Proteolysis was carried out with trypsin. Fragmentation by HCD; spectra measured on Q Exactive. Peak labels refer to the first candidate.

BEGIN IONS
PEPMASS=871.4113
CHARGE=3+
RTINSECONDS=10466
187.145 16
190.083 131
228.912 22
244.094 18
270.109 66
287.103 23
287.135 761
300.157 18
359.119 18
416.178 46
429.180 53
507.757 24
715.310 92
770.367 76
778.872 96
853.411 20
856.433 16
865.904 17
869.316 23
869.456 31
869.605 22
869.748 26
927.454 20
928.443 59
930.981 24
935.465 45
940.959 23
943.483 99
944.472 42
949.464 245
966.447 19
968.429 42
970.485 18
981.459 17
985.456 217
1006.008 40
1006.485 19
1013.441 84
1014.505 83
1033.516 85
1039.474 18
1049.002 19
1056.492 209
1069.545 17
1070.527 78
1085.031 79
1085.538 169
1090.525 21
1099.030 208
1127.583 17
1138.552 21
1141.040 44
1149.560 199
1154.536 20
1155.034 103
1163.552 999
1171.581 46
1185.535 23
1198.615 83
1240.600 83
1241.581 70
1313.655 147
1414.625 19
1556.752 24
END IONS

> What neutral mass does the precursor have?
From (m/z − 1.00728) × 3 we get 2611.212 Da.

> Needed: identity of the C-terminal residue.
Asparagine, symbol N.

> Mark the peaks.
y2 at 190.083, NE internal at 244.094, y3-NH3 at 270.109, y3 at 287.135, b3 at 300.157, DNE internal at 359.119, y4 at 416.178, PAME internal at 429.180, b9++ at 507.757, y7 at 715.310, b14-NH3++ at 770.367, b14++ at 778.872, b18-NH3++ at 940.959, b18++ at 949.464, y10-NH3 at 968.429, y10 at 985.456, b9 at 1014.505, b20++ at 1033.516, y11-NH3 at 1039.474, y11 at 1056.492, b10 at 1085.538, b21-NH3++ at 1090.525, b21++ at 1099.030, b22-NH3++ at 1155.034, b22++ at 1163.552, y12 at 1185.535, b24++ at 1240.600, b12 at 1313.655, b14 at 1556.752

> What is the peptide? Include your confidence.
1. ADLMDRLQAALDNEAGGRPAMEPGN - very strong

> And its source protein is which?
Heterogeneous nuclear ribonucleoprotein U (Hnrnpu, Q8VEK3), residues 32 to 56.

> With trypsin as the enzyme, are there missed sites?
1: after R6.

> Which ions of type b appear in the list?
b3, b9, b10, b12, b14, b18, b20, b21, b22 and b24.